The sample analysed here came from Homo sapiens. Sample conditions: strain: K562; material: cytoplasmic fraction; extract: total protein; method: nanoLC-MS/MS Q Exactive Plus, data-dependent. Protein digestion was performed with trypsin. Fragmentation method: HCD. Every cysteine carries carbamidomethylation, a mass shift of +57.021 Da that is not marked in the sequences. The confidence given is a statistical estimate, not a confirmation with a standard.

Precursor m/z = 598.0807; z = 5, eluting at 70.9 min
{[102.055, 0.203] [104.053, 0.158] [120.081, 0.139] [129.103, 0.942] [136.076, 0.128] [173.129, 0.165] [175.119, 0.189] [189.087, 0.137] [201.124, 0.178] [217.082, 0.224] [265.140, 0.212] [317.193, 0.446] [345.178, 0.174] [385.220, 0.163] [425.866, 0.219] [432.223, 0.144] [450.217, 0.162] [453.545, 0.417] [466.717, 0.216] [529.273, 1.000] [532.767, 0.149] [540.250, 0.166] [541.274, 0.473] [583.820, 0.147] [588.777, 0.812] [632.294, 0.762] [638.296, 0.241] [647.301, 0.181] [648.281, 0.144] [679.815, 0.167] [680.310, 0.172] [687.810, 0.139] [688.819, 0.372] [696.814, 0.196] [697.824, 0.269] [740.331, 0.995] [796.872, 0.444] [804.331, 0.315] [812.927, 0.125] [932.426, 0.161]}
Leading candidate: KTN(deam)GKGISCMNTTLSESPFKCDPDAAR 90%; or KTNGKGISCMN(deam)TTLSESPFKCDPDAAR 5%
Same sequence; the site is what is uncertain.
Modifications: deamidation on N3
Formula: C122H200N36O45S3
Calculated mass: 2985.3630 Da
Bond coverage: 14 of 26
Observed mass: 2985.367 Da
Residues whose order the peaks leave open: K1-N3, G4-T12, C21-D22
Fragment assignments (first sequence):
m/z 175.119: y1
m/z 317.193: y3
m/z 432.223: y4
m/z 529.273: y5
m/z 265.140: y5++
m/z 804.331: y7
m/z 932.426: y8
m/z 466.717: y8++
m/z 540.250: y9++
m/z 588.777: y10++
m/z 632.294: y11++
m/z 696.814: y12++
m/z 740.331: y13++
m/z 796.872: y14++
m/z 345.178: b3
m/z 647.301: b12++
m/z 697.824: b13++
m/z 687.810: y12-H2O++
m/z 638.296: b12-H2O++
m/z 688.819: b13-H2O++
m/z 173.129: internal IS-CO
m/z 189.087: internal TN(deam)-CO
m/z 201.124: internal IS
m/z 217.082: internal TN(deam)
m/z 648.281: internal PFKCD
m/z 102.055: immonium E
m/z 104.053: immonium M
m/z 120.081: immonium F